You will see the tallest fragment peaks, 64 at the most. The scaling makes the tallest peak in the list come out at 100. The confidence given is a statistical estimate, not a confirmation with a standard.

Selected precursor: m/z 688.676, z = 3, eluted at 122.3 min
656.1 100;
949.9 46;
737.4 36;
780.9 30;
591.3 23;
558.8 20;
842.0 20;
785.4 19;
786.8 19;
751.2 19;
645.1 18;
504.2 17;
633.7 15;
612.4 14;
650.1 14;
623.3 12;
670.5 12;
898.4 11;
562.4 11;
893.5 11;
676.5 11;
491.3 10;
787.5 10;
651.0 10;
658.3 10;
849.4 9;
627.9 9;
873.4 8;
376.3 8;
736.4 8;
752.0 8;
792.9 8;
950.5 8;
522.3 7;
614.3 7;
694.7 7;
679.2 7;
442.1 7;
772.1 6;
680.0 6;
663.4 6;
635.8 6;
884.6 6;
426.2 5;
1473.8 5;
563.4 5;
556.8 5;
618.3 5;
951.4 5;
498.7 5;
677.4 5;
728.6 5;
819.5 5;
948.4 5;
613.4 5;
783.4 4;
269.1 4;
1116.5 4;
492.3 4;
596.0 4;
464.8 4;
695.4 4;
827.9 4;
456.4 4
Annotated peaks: 504.2 (y4+) | 591.3 (y5+) | 819.5 (y7+) | 948.4 (y8+) | 456.4 (b2+) | 873.4 (b5+) | 1116.5 (b7+) | 558.8 (b7++) | 623.3 (b8++) | 1473.8 (b10+) | 737.4 (b10++) | 780.9 (b11++) | 893.5 (b13++) | 949.9 (b14++) | 614.3 (b8-H2O++) | 772.1 (b11-H2O++) | 884.6 (b13-H2O++)
Sequence: [+229.1629]-LLC[+57.0215]EQNEEEVSPQLF [0.90]
Molecular formula: C87[13C]4H143N20[15N]O31S | Matched intensity: 33% | Protein match: Kinesin-like protein KIF2A (KIF2A, O00139) | Organism: Homo sapiens | Neutral mass: 2063.006 Da | Specificity: one end was not made by the enzyme

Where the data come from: The sample analysed here came from Homo sapiens. Conditions of this sample: fraction: 18. Peptides were generated by digestion with trypsin. How were the spectra acquired? On Orbitrap Fusion Lumos, using CID. Fragment m/z values are accurate only to about 0.5.